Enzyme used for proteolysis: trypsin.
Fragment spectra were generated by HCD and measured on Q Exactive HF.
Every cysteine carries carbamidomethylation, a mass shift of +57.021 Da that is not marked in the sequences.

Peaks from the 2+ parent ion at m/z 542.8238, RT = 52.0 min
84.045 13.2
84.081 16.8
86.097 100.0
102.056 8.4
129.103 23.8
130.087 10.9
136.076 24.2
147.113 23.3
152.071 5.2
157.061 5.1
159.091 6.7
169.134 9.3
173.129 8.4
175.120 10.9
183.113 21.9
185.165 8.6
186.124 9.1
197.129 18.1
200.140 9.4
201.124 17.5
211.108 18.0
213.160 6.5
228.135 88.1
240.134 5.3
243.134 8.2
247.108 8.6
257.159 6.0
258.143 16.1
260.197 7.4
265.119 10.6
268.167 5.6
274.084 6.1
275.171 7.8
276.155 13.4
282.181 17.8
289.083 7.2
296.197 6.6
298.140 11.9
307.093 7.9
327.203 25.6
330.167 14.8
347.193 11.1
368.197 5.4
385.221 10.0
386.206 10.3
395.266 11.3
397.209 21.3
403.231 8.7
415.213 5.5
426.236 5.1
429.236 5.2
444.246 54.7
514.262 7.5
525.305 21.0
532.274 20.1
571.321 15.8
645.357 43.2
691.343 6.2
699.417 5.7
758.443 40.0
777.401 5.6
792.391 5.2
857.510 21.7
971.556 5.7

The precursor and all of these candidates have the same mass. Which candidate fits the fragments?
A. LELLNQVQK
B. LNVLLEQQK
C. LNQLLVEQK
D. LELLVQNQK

B, sequence LNVLLEQQK. The matched b and y ions number 4 for A, 10 for B, 5 for C and 4 for D.

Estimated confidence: 0.99
Peak identities:
Imm-E-H2O 84.045
Imm-K-NH3 84.081
Imm-L/I 86.097
Imm-E 102.056
y1-H2O 129.103
y1-NH3 130.087
y1 147.113
VL-CO internal 185.165
a2 200.140
b2-NH3 211.108
VL internal 213.160
b2 228.135
LE internal 243.134
y2-H2O 257.159
y2-NH3 258.143
y2 275.171
b3 327.203
y3-H2O 385.221
y3-NH3 386.206
y3 403.231
y4-H2O 514.262
y4 532.274
y5 645.357
y6 758.443
y7 857.510
y8 971.556